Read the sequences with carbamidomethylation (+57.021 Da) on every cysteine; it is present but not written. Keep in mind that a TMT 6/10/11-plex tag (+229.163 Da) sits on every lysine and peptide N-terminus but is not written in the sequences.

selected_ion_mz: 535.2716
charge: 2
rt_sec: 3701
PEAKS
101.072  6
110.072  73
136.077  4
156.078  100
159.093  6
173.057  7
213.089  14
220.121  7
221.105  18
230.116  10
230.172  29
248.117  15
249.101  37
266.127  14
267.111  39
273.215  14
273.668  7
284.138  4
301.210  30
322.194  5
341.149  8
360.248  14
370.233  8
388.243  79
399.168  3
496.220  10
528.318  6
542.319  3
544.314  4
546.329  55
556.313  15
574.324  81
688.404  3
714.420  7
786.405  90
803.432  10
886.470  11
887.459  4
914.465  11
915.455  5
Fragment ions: y1 = 156.078; b5 = 786.405; b3 = 574.324; b2 = 388.243; immonium H = 110.072; a3 = 546.329; y2-NH3 = 267.111; b1 = 301.210; intact tag = 230.172; b3-H2O = 556.313; a1 = 273.215; a2 = 360.248; y2-H2O = 266.127; internal-PD = 213.089; b6 = 914.465; a6 = 886.470; y4 = 496.220; b2-H2O = 370.233; internal-PDQ = 341.149; immonium W = 159.093; immonium Q = 101.072; y2 = 284.138; y3 = 399.168
Putative peptide: ASWPDQH - very strong
Modified residues: only the fixed ones | Formula: C45[13C]4H69N12[15N]O14 | Calculated mass: 1068.5191 Da | Backbone bonds with an ion: 6 of 6 | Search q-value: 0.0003 | Protein's organism: Desulfitobacterium hafniense | Order taken from the database: none

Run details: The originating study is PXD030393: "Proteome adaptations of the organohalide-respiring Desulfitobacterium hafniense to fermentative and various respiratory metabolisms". Sample from Desulfitobacterium hafniense DCB-2. Protein cleavage by trypsin. How were the spectra acquired? On Orbitrap Fusion Lumos, using HCD.